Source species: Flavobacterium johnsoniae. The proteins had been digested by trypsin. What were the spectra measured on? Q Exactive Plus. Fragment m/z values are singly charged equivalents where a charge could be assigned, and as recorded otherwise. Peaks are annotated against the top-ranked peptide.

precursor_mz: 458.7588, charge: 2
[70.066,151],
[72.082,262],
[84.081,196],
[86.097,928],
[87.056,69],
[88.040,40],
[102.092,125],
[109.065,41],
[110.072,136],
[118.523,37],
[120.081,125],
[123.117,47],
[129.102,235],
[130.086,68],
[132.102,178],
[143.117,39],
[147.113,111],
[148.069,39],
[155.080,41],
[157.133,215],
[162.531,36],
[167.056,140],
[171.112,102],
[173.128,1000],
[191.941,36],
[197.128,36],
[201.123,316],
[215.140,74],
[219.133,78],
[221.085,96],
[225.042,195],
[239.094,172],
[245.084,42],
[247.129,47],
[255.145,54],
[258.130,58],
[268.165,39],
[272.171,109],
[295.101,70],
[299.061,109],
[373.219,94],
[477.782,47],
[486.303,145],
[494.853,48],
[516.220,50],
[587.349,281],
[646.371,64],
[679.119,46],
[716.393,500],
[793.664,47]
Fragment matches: 70.066 is imm. P | 86.097 is imm. L/I | 173.128 is a2 | 197.128 is TL-H2O internal | 201.123 is b2 | 215.140 is TL internal | 255.145 is y2-NH3 | 272.171 is y2 | 373.219 is y3 | 486.303 is y4 | 587.349 is y5 | 716.393 is y6
Rank 1: SLETLTPR
ID confidence: 0.99
Precursor mass error: +0.5 ppm
Intensity explained: 51%
Bond coverage: 5 of 7
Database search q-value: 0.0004
Protein match: RNA polymerase primary sigma factor (rpoD, Q5ICN4)
Protein positions: 222-229
Organism: Flavobacterium johnsoniae